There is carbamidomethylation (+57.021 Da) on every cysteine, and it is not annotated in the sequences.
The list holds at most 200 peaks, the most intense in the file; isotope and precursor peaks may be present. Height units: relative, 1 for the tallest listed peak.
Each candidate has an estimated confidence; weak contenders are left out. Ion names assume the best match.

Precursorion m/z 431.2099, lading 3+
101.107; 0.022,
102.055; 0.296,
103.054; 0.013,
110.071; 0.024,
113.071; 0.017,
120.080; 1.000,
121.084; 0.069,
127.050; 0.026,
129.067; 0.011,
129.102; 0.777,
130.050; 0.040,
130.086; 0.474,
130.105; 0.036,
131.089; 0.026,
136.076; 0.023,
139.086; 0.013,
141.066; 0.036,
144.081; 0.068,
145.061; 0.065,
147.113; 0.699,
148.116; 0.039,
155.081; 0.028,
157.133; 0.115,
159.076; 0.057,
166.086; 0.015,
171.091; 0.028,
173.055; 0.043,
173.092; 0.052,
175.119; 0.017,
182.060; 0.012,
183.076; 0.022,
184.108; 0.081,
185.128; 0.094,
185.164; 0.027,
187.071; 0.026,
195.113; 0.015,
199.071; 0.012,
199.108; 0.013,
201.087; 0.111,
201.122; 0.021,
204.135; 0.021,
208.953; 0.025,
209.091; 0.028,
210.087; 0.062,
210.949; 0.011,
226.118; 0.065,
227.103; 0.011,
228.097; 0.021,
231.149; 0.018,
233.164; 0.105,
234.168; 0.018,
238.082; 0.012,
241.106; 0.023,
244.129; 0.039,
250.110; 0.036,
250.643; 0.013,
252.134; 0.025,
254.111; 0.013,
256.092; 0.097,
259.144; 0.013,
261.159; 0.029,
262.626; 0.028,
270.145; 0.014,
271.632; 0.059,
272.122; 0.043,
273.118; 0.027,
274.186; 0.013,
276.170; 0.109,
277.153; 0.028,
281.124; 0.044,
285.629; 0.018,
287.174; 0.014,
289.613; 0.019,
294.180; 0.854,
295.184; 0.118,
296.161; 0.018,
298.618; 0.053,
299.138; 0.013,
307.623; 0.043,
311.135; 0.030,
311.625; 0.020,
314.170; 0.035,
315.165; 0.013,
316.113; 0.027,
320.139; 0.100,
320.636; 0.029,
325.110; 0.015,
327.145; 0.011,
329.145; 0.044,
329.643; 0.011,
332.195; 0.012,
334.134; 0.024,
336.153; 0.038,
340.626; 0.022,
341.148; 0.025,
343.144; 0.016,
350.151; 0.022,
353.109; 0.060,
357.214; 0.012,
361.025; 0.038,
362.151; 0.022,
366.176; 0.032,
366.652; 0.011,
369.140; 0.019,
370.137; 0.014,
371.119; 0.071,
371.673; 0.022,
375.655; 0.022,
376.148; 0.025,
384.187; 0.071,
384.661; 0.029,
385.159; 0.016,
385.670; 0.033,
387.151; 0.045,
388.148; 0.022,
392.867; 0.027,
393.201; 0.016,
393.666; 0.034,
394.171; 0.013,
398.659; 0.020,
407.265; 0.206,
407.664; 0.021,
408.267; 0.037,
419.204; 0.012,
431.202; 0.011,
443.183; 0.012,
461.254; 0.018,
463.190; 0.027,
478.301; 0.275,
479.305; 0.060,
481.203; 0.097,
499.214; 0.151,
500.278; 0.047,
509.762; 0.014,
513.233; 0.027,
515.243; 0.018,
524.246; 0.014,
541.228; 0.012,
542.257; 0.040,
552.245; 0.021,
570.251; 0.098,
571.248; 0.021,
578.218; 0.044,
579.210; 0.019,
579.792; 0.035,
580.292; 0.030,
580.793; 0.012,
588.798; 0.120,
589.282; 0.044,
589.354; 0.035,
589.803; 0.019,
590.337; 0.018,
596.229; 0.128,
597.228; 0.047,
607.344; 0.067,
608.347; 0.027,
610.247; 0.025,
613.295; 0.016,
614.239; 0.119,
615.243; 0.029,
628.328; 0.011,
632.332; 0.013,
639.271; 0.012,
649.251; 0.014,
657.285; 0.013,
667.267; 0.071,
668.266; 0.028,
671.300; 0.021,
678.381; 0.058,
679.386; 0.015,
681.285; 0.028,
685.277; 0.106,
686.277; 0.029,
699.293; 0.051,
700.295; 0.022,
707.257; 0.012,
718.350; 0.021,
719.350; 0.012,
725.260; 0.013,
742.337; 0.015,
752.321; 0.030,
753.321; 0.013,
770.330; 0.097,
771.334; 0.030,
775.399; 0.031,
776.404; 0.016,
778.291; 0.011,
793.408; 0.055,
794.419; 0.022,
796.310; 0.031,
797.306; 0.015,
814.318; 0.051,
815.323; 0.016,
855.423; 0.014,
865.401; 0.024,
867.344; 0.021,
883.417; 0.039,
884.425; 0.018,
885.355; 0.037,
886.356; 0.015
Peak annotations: no assignments
First choice: no confident match
Precursor neutral mass: 1290.608 Da

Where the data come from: Organism(s): Homo sapiens. Proteins were digested with trypsin. Mass spectrometer: LTQ Orbitrap Velos. Fragmentation method: HCD.